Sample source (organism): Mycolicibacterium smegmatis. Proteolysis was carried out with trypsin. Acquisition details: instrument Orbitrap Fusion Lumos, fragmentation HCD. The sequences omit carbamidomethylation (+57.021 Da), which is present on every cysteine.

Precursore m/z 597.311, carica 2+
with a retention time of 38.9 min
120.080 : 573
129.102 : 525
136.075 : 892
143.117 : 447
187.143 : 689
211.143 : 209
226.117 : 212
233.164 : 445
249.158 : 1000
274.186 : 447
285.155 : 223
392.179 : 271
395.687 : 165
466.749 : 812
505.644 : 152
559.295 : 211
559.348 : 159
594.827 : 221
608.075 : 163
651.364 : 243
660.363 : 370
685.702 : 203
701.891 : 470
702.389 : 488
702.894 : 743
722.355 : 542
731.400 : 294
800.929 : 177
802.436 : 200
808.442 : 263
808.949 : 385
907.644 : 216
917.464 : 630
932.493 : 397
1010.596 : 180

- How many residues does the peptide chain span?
  11 residues long.

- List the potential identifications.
  1. YLDAAGLTDVR (99%)

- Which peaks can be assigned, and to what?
  m/z 249.158: a2
m/z 136.075: Imm-Y
m/z 917.464: y9
m/z 274.186: y2
m/z 660.363: y6
m/z 731.400: y7
m/z 392.179: b3
m/z 802.436: y8

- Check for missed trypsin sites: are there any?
  Count: 0.